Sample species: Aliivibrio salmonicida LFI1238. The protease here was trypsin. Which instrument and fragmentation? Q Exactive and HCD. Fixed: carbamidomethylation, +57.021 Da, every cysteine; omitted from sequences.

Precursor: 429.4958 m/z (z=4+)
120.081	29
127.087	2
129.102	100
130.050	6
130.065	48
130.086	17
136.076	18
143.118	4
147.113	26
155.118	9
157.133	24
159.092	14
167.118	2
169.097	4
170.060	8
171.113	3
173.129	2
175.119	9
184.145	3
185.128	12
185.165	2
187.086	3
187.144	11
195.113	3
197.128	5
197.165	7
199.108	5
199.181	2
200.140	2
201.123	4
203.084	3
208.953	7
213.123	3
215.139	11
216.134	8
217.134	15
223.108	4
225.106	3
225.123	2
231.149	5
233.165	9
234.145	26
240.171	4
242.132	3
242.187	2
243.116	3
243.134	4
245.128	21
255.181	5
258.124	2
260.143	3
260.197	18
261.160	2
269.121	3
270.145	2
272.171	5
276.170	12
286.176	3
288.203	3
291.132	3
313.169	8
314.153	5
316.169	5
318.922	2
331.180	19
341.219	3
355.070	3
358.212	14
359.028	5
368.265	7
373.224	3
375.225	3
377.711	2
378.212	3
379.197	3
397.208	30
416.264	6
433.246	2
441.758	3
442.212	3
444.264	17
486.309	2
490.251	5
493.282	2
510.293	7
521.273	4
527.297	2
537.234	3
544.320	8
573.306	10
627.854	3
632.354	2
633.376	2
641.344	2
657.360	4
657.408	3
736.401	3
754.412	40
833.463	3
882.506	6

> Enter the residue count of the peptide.
Residue count: 14.

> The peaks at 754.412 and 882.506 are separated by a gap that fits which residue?
A residue mass of 128.095, that of lysine (K), matches the observed gap of 128.094.

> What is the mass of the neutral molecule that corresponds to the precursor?
The neutral mass is 1713.954 Da, from (m/z − 1.00728) × 4.

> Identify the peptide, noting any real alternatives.
KMALELFKPFIYSK
Est. probability: 99%

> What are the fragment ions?
120.081 (imm. F); 129.102 (y1-H2O+); 130.086 (y1-NH3+); 136.076 (imm. Y); 147.113 (y1+); 199.108 (y3++); 216.134 (y2-H2O+); 234.145 (y2+); 242.132 (b2-H2O+); 243.116 (b2-NH3+); 260.143 (b2+); 313.169 (b3-H2O+); 314.153 (b3-NH3+); 316.169 (MAL internal); 331.180 (b3+); 358.212 (PFI internal); 373.224 (FKP internal); 377.711 (y6++); 379.197 (y3-H2O+); 397.208 (y3+); 433.246 (y7-NH3++); 441.758 (y7++); 444.264 (b4+); 486.309 (LFKP internal); 510.293 (y4+); 521.273 (PFIY internal); 573.306 (b5+); 657.360 (y5+); 736.401 (y6-H2O+); 754.412 (y6+); 833.463 (b7+); 882.506 (y7+)

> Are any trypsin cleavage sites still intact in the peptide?
1 skipped, after K1.

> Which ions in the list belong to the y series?
y1, y2, y3, y4, y5, y6 and y7.

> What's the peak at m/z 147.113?
You are looking at y1+ at m/z 147.113, which corresponds to the last residue (K), charge 1+.

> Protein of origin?
DNA-directed RNA polymerase subunit beta' (rpoC, B6ENR2), residues 371 to 384.